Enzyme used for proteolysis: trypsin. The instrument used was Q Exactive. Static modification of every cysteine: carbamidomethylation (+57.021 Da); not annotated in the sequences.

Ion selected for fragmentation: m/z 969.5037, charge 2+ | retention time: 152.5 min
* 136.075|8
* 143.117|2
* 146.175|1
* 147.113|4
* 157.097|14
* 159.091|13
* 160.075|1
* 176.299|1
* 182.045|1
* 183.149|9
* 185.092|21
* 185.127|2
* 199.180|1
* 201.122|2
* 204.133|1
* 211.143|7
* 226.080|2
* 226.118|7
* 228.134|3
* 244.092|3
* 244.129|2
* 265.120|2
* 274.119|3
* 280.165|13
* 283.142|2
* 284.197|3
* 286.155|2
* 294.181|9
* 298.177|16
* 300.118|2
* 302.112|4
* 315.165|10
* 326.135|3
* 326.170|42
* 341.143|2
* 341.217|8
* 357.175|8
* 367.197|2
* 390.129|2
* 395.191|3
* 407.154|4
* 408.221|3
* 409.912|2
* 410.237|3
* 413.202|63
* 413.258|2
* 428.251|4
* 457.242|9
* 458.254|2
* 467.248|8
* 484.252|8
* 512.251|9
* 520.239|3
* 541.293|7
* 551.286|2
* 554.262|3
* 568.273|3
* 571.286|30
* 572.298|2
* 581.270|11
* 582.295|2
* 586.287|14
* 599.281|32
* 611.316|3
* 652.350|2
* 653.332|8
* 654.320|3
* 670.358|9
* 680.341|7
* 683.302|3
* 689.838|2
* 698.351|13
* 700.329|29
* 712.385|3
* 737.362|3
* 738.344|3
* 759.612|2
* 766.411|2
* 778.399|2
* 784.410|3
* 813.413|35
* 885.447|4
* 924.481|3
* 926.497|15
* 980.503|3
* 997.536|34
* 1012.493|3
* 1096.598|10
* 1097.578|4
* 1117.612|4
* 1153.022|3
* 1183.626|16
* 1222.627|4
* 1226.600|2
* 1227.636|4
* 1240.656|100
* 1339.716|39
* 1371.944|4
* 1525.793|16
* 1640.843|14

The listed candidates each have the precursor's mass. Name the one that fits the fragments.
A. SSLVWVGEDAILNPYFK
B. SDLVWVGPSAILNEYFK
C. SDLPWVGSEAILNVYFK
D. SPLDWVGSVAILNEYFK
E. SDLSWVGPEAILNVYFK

Result: D, SPLDWVGSVAILNEYFK. Ion types: b and y; matched: 3 for A, 9 for B, 12 for C, 21 for D and 5 for E.

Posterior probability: 99%
Annotated peaks:
mz,ion
136.075,imm Y
147.113,y1
157.097,a2
159.091,imm W
183.149,int(PL-CO)
185.092,b2
185.127,int(AI)
211.143,int(PL)
226.080,int(NE-H2O)
226.118,int(VGS-H2O)
228.134,int(LN)
244.092,int(NE)
244.129,int(VGS)
274.119,int(DW-CO)
280.165,b3-H2O
284.197,int(VAI)
286.155,int(WV)
294.181,y2
298.177,b3
302.112,int(DW)
315.165,int(GSVA)
326.170,int(PLD)
341.217,int(ILN)
357.175,int(LNE)
395.191,b4-H2O
407.154,int(NEY)
413.202,b4
457.242,y3
512.251,int(PLDW)
520.239,int(LNEY)
568.273,y4-H2O
571.286,a5
581.270,b5-H2O
586.287,y4
599.281,b5
611.316,int(PLDWV)
670.358,y12^2
680.341,b6-H2O
683.302,y5-NH3
698.351,b6
700.329,y5
737.362,b7-H2O
813.413,y6
926.497,y7
980.503,y8-NH3
997.536,y8
1012.493,b10
1096.598,y9
1183.626,y10
1222.627,y11-H2O
1240.656,y11
1339.716,y12
1525.793,y13
1640.843,y14